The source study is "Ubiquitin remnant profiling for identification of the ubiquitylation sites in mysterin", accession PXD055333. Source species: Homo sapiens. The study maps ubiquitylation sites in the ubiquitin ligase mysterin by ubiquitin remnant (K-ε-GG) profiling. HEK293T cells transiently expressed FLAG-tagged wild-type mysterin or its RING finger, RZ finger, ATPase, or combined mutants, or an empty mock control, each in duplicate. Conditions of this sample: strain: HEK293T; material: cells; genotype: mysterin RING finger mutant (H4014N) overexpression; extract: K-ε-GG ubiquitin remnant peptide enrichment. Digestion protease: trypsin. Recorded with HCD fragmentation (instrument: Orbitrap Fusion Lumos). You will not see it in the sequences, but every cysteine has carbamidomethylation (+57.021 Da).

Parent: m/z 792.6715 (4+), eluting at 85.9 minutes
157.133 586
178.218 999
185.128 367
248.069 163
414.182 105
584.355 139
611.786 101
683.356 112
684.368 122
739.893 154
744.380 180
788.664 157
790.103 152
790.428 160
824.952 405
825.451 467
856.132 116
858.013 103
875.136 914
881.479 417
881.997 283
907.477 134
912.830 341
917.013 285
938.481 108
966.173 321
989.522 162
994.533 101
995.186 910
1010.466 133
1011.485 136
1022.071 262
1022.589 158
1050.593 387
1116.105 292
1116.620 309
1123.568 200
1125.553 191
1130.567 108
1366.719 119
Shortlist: {"ALSCLGPTHMGPLALGILK(+114.04)LEHCPQALR": "99%"}
Monoisotopic mass: 3166.6566 Da
Bonds covered: 19 of 27
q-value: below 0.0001
From protein: Integrator complex assembly factor BRAT1 (BRAT1, Q6PJG6)
Residues: 286-313
Fragment annotation:
y_5	584.355
y_6	744.380
y_8	1010.466
y_9	1123.568
y_10++	683.356
y_11++	739.893
y_13++	824.952
y_14++	881.479
y_15++	917.013
y_17++	1022.071
y_18++	1050.593
y_19++	1116.105
y_20+++	790.103
y_22+++	856.132
y_23+++	875.136
y_24+++	912.830
y_25+++	966.173
y_26+++	995.186
b_2	185.128
b_12++	611.786
b_4-H2O	414.182
a_2	157.133
SC internal	248.069
y_13++ isotope	825.451